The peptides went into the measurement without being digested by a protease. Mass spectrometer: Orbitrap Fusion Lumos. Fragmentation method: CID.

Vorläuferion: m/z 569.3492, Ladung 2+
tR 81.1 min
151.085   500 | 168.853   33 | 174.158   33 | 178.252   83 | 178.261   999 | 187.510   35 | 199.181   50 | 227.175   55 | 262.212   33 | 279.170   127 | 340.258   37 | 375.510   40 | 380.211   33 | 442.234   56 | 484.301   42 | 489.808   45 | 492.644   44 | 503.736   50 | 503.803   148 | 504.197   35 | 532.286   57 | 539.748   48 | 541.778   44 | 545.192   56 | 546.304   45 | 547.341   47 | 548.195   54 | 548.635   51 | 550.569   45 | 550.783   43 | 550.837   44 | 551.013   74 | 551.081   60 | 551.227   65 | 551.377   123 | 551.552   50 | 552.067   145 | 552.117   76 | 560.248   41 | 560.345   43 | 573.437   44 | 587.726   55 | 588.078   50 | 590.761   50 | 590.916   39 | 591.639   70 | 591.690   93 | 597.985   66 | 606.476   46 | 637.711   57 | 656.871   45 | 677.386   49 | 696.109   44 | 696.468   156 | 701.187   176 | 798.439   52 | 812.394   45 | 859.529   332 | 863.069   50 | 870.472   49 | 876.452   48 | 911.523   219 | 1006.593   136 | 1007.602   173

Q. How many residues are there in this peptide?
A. Peptide length = 9 residues.

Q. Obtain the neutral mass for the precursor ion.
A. Subtract 1.00728 from the m/z and multiply the result by 2: 1136.684 Da.

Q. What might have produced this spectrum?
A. LLIKDIYFL (confidence 99%)

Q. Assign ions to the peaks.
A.
199.181 → a2+
227.175 → b2+
279.170 → y2+
340.258 → b3+
442.234 → y3+
503.803 → b8++
560.345 → precursor-H2O++
696.468 → b6+
798.439 → y6+
859.529 → b7+
911.523 → y7+
1006.593 → b8+

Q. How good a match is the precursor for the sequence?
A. Calc. m/z 569.3495, error -0.6 ppm.

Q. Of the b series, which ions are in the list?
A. b2, b3, b6, b7 and b8.